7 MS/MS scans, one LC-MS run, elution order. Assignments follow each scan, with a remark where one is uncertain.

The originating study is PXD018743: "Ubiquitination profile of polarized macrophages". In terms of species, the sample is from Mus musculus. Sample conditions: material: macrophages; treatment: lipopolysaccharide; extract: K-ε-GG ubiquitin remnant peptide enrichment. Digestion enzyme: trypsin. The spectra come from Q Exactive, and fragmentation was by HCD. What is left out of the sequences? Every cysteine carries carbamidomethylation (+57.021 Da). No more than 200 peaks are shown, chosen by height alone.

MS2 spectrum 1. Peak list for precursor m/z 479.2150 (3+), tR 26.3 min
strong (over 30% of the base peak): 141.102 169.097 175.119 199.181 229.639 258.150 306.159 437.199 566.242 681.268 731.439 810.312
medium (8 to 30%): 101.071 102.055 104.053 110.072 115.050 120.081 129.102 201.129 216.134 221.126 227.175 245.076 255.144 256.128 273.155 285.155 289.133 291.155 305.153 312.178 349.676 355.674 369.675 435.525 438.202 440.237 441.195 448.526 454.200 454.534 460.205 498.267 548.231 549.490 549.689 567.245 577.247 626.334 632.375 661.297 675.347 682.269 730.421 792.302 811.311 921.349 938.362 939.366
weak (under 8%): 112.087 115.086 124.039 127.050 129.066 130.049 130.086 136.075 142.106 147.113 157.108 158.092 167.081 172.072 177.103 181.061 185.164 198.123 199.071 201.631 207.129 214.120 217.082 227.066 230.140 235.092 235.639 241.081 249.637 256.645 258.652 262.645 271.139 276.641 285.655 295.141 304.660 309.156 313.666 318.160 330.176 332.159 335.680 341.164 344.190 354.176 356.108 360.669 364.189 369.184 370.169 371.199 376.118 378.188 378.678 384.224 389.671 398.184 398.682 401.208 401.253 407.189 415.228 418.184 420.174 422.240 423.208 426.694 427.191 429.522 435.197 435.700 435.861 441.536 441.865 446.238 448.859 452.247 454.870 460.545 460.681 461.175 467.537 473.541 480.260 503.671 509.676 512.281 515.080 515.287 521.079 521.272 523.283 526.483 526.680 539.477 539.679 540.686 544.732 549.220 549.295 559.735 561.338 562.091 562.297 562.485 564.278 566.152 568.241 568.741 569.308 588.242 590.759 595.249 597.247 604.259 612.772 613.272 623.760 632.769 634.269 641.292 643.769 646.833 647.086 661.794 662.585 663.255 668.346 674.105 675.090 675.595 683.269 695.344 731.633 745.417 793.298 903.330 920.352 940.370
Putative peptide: PASK(gg)QEDEMMR - very strong, 99%
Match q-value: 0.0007
Measured neutral mass: 1434.623 Da
Peak labels:
mz,ion
101.07,imm. Q
102.06,imm. E
104.05,imm. M
112.09,imm. R-NH3
141.10,a2
142.11,a2+i
157.11,y1-H2O
158.09,y1-NH3
169.10,b2
175.12,y1
217.08,internal-ED-CO
227.07,internal-ED-H2O
245.08,internal-ED
249.64,b4^2
256.13,b3
289.13,y2-NH3
304.66,b5-H2O^2
305.15,b5-NH3^2
306.16,y2
313.67,b5^2
330.18,internal-SK(gg)
369.18,b6-H2O^2
369.68,b6-NH3^2
376.12,internal-DEM
378.19,b6^2
420.17,y3-NH3
426.69,b7-H2O^2
437.20,y3
438.20,y3+i
460.68,y7-H2O^2
461.18,y7-NH3^2
473.54,p-NH3^3
498.27,b4
548.23,y4-H2O
549.22,y4-NH3
566.24,y4
567.25,y4+i
590.76,y8^2
634.27,y9^2
663.26,y5-H2O
681.27,y5
682.27,y5+i
683.27,y5+2i
792.30,y6-H2O
810.31,y6
811.31,y6+i
920.35,y7-H2O
921.35,y7-NH3
938.36,y7
939.37,y7+i
940.37,y7+2i

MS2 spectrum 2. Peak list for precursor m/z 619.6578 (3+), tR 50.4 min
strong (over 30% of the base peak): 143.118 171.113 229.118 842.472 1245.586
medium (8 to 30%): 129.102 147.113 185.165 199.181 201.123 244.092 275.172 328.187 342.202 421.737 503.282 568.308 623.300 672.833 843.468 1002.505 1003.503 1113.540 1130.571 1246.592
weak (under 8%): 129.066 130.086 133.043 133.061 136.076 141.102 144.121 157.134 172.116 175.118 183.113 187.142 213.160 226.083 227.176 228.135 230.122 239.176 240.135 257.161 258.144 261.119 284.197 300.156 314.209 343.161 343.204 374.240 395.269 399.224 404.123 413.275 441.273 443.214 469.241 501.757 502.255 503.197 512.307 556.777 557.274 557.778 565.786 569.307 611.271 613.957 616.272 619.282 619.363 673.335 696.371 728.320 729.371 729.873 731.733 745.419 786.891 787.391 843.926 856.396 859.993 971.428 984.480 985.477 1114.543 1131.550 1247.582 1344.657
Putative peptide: AVLDLVDQCPK(gg)EVQK picked at isotope +1 - very strong, 99%
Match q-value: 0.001
Measured neutral mass: 1855.952 Da (M+1 peak)
Peak labels:
mz,ion
129.10,y1-H2O
130.09,y1-NH3
133.04,imm. C(cam)
143.12,a2
144.12,a2+i
147.11,y1
171.11,b2
172.12,b2+i
185.17,internal-VL-CO
201.12,internal-LD-CO
213.16,internal-VL
228.14,internal-VQ
229.12,internal-LD
230.12,internal-LD+i
244.09,internal-DQ
257.16,y2-H2O
258.14,y2-NH3
275.17,y2
284.20,b3
328.19,internal-VLD
342.20,internal-LDL
343.16,internal-VDQ
343.20,internal-LDL+i
374.24,y3
399.22,b4
404.12,internal-DQC
421.74,y6^2
441.27,internal-VLDL
443.21,internal-DLVD
469.24,internal-PK(gg)E
501.76,y7^2
502.26,y7^2+i
503.28,y4
512.31,b5
556.78,y8-H2O^2
557.27,y8-NH3^2
557.78,y8-NH3^2+i
565.79,y8^2
568.31,internal-PK(gg)EV
569.31,internal-PK(gg)EV+i
623.30,y9^2
672.83,y10^2
673.34,y10^2+i
696.37,internal-PK(gg)EVQ
729.37,y11^2
729.87,y11^2+i
745.42,y5
786.89,y12^2
787.39,y12^2+i
842.47,y6
843.47,y6+i
985.48,y7-NH3
1002.51,y7
1003.50,y7+i
1113.54,y8-NH3
1114.54,y8-NH3+i
1130.57,y8
1245.59,y9
1246.59,y9+i
1344.66,y10

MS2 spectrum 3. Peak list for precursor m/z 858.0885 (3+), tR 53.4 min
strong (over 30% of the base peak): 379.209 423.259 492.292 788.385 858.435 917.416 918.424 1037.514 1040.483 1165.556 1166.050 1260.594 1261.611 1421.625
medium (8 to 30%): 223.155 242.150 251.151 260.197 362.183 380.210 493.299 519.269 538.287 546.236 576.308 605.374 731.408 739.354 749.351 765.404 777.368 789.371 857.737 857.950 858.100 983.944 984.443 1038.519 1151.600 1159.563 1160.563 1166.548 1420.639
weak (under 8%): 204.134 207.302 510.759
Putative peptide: IQHILCTGNLCTK(gg)ESYDYLK picked at isotope +2 - very strong, 99%
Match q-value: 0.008
Measured neutral mass: 2571.244 Da (M+2 peak)
Peak labels:
mz,ion
223.16,internal-HI-CO
242.15,b2
251.15,internal-HI
260.20,y2
362.18,b3-NH3
379.21,b3
380.21,b3+i
423.26,y3
492.29,b4
493.30,b4+i
510.76,b9-NH3^2
519.27,b9^2
538.29,y4
605.37,b5
765.40,b6
788.39,y6
917.42,y7
918.42,y7+i
1037.51,b9
1038.52,b9+i
1159.56,y8
1160.56,y8+i
1260.59,y9
1420.64,y10

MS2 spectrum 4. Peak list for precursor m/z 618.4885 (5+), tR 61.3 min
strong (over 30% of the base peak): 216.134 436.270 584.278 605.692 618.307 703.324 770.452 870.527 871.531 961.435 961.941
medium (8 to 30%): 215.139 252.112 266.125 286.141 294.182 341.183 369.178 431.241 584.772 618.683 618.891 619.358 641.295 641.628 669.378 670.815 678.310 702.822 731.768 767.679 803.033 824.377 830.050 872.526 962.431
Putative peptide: SKEGSIWNHQPCFLKDW(diox)EM(ox)HVHFK - very weak, 35%
Measured neutral mass: 3087.406 Da
Peak labels:
mz,ion
216.13,b2
294.18,y2
431.24,y3
584.28,b10^2
605.69,p-CH4SO^5
641.30,y14^3
641.63,y14^3+i
702.82,y10^2
703.32,y10^2+i
767.68,y17^3
824.38,y12-NH3^2
961.44,y14^2
961.94,y14^2+i

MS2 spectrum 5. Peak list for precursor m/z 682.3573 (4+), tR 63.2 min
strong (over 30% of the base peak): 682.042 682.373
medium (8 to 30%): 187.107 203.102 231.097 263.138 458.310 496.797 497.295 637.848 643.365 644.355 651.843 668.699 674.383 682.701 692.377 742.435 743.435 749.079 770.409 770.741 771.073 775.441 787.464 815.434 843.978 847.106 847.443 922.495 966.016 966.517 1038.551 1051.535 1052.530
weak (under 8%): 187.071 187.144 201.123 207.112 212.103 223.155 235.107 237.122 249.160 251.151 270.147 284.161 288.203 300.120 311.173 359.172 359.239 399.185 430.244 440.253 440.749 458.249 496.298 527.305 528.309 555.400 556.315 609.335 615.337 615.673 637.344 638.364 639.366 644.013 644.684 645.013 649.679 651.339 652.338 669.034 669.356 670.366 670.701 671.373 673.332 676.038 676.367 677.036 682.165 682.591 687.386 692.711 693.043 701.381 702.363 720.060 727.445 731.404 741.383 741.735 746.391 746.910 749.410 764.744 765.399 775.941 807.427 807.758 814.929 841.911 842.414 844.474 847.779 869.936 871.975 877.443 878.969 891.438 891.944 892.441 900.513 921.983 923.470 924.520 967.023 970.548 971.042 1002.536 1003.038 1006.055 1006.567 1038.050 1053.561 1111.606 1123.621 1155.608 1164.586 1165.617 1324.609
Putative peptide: SVTESFAGM(ox)IHGLK(gg)VNHLTDGIIR picked at isotope +1 - very strong, 99%
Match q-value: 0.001
Measured neutral mass: 2725.400 Da (M+1 peak)
Peak labels:
mz,ion
187.11,b2
270.15,b3-H2O
288.20,y2
399.19,b4-H2O
458.31,y4
556.32,y5-NH3
649.68,y16^3
668.70,y17^3
669.03,y17^3+i
674.38,y6
692.38,y18^3
692.71,y18^3+i
693.04,y18^3+2i
770.41,y20^3
770.74,y20^3+i
771.07,y20^3+2i
775.44,y13^2
775.94,y13^2+i
787.46,y7
843.98,y14^2
844.47,y14^2+i
847.11,y22^3
847.44,y22^3+i
847.78,y22^3+2i
900.51,y15^2
924.52,y8
970.55,y17-CH4SO^2
971.04,y17-CH4SO^2+i
1002.54,y17^2
1003.04,y17^2+i
1006.06,y18-CH4SO^2
1038.05,y18^2
1038.55,y9
1111.61,y19^2

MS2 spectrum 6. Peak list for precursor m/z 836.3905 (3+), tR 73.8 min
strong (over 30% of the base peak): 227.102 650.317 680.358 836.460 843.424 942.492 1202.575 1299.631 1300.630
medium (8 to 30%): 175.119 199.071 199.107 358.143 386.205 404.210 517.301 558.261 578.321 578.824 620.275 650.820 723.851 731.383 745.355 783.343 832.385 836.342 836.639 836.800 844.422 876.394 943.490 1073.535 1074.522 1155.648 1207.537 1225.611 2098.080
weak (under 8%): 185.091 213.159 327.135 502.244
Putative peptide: ESASK(gg)QMPSFPEMVYYIQEK picked at isotope +1 - very strong, 99%
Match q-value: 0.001
Measured neutral mass: 2506.150 Da (M+1 peak)
Peak labels:
mz,ion
185.09,internal-PS
199.07,b2-H2O
199.11,internal-PE-CO
227.10,internal-PE
327.14,internal-YY
358.14,internal-PEM
386.21,y3-H2O
404.21,y3
502.24,internal-K(gg)QM
517.30,y4
620.28,internal-PEMVY
650.32,y10^2
650.82,y10^2+i
680.36,y5
723.85,y11^2
745.36,b6
832.39,b14^2
843.42,y6
844.42,y6+i
876.39,b7
942.49,y7
943.49,y7+i
1073.54,y8
1202.58,y9
1207.54,b10
1299.63,y10
1300.63,y10+i

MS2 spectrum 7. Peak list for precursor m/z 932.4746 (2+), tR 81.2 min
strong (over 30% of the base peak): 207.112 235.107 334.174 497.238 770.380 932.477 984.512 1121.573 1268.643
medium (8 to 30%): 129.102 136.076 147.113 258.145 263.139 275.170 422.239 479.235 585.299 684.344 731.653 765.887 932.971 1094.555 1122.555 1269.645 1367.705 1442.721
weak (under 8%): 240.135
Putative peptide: SFVYVFHTLGQYFQK - very strong, 99%
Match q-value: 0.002
Measured neutral mass: 1862.935 Da
Peak labels:
mz,ion
129.10,y1-H2O
136.08,imm. Y
147.11,y1
207.11,a2
235.11,b2
258.15,y2-NH3
263.14,internal-VY
275.17,y2
334.17,b3
422.24,y3
497.24,b4
585.30,y4
765.89,y12^2
770.38,y6
932.48,p^2
932.97,p^2+i
984.51,y8
1094.56,b9
1121.57,y9
1268.64,y10
1269.65,y10+i
1367.71,y11